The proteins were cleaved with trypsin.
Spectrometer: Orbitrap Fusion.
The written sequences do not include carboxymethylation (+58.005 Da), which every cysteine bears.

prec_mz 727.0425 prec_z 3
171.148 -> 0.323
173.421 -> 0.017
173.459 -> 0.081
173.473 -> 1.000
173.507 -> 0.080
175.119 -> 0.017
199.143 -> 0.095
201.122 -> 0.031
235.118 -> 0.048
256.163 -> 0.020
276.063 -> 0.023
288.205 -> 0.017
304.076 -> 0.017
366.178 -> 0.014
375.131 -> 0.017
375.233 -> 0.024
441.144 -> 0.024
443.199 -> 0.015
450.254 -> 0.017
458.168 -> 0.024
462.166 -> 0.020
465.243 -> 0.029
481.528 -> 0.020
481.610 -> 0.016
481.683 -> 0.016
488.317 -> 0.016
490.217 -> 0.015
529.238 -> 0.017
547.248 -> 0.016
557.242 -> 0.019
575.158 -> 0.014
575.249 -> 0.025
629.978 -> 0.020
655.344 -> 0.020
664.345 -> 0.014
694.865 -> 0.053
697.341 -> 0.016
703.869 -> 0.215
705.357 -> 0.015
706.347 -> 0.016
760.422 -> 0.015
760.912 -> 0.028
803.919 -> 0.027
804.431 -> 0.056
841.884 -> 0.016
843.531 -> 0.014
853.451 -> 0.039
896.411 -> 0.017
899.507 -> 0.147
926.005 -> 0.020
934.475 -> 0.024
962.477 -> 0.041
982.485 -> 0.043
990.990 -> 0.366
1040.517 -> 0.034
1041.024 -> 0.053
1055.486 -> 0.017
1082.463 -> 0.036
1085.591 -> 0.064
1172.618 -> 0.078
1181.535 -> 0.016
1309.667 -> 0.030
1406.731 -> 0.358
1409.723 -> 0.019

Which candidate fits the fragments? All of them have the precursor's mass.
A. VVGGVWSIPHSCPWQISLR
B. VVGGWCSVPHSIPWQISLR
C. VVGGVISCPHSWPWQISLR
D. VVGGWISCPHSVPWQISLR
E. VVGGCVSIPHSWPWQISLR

VVGGCVSIPHSWPWQISLR, choice E.

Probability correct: 99%
Identified fragments: 171.148 a(2) | 175.119 y(1) | 199.143 b(2) | 201.122 int. SI | 235.118 int. PH | 256.163 b(3) | 276.063 int. GGC | 288.205 y(2) | 375.131 int. VGGC | 375.233 y(3) | 450.254 y(7) 2+ | 488.317 y(4) | 655.344 y(10) 2+ | 694.865 y(11)-H2O 2+ | 703.869 y(11) 2+ | 760.422 y(12) 2+ | 803.919 y(13) 2+ | 853.451 y(14) 2+ | 899.507 y(7) | 962.477 y(16) 2+ | 982.485 y(17)-NH3 2+ | 990.990 y(17) 2+ | 1040.517 y(18) 2+ | 1041.024 y(18) 2+ isotope | 1085.591 y(8) | 1172.618 y(9) | 1309.667 y(10) | 1406.731 y(11)